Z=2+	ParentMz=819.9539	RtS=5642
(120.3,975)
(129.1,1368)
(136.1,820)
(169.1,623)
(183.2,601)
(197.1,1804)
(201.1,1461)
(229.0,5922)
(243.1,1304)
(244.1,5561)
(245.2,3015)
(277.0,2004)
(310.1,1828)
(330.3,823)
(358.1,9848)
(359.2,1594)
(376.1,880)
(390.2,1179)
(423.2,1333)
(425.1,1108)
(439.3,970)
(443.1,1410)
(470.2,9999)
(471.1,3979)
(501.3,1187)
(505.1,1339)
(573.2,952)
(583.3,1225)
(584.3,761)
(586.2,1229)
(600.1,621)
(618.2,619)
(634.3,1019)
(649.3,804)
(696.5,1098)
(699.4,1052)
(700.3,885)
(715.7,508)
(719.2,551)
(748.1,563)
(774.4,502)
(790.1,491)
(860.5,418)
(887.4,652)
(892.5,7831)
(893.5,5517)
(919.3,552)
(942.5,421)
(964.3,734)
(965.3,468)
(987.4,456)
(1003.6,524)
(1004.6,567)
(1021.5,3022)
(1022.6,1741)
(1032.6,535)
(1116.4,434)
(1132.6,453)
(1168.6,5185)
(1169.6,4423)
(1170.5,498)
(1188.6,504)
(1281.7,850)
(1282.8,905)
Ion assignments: 129.1: y1-H2O+, 201.1: a2+, 229.0: b2+, 244.1: y2+, 358.1: b3+, 359.2: b3+ M+1, 443.1: a4+, 470.2: y4+, 583.3: y5+, 600.1: b5-H2O+, 618.2: b5+, 696.5: y6+, 719.2: a6+, 892.5: y8+, 893.5: y8+ M+1, 1003.6: y9-H2O+, 1004.6: y9-NH3+, 1021.5: y9+, 1022.6: y9+ M+1, 1168.6: y10+, 1281.7: y11+
Top candidate: LDEIFEPVLIPEPK [99%]
Calculated monoisotopic mass: 1637.8916 Da | Matched intensity: 59%

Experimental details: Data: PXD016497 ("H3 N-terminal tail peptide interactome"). The sample was taken from Xenopus laevis. The sample: material: egg extract; extract: biotinylated H3.3 N-terminal tail peptide pull-down, streptavidin beads. For digestion, trypsin was used. Recorded with HCD fragmentation (instrument: Orbitrap Fusion). Fragment m/z values are accurate only to about 0.5.